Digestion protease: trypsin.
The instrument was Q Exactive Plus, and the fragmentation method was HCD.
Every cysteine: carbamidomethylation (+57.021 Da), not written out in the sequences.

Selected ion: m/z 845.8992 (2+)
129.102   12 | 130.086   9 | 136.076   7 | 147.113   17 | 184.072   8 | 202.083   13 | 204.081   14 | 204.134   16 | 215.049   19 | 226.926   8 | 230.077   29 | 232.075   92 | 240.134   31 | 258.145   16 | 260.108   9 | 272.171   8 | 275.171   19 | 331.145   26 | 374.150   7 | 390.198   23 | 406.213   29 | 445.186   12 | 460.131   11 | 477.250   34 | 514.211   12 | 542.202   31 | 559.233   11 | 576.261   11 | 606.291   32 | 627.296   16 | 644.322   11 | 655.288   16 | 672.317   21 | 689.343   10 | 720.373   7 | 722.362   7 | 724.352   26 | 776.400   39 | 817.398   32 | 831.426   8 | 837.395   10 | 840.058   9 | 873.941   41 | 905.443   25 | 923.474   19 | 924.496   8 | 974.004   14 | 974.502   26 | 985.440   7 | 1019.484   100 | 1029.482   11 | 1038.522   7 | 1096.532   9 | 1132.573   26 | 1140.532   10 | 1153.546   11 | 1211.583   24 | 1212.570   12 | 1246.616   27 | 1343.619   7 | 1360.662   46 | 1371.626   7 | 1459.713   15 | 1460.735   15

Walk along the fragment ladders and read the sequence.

The precursor at m/z 845.8992 with charge 2+ has a neutral mass of 1689.784 Da.

The y-ion series, read from the C-terminus, with a start of 19.018 (water plus a proton):
y1 147.113: +128.095 = K
y2 275.171: +128.058 = Q
y3 406.213: +131.042 = M
y4 477.250: +71.037 = A
y5 606.291: +129.041 = E
y7 776.400: +170.109 = a gap consistent with A + V, or G + L/I
y8 905.443: +129.043 = E
y9 1019.484: +114.041 = N
y10 1132.573: +113.089 = L/I
y11 1246.616: +114.043 = N
y12 1360.662: +114.046 = N
y13 1459.713: +99.051 = V
From: last y ion; to: whole peptide (MH+); difference: 231.08 = a gap consistent with A + C(+57.02)

b series | from N-terminus | start H+ (1.007):
b2 232.075: +231.068 = a gap consistent with A + C(+57.02)
b3 331.145: +99.070 = V
b4 445.186: +114.041 = N
b5 559.233: +114.047 = N
b6 672.317: +113.084 = L/I

That gives [231.068]VNNLNE[170.109]EAMQK; these steps do not settle the rest. L stands for leucine or isoleucine, which have the same mass.

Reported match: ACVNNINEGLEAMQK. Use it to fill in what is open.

231.068: AC(+57.02), 231.068 by calculation
170.109: GL, 170.106 by calculation
Total: 1689.781 Da calculated, 1689.784 Da from the precursor.

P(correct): 0.99
Peak annotations: 147.113 [y1], 275.171 [y2], 406.213 [y3], 477.250 [y4], 606.291 [y5], 776.400 [y7], 905.443 [y8], 1019.484 [y9], 1132.573 [y10], 1246.616 [y11], 1360.662 [y12], 1459.713 [y13], 232.075 [b2], 331.145 [b3], 445.186 [b4], 559.233 [b5], 672.317 [b6], 129.102 [y1-H2O], 130.086 [y1-NH3], 258.145 [y2-NH3], 1343.619 [y12-NH3], 542.202 [b5-NH3], 655.288 [b6-NH3], 204.081 [a2], 644.322 [a6], 837.395 [parent-NH3²⁺], 260.108 [internal CV], 374.150 [internal CVN]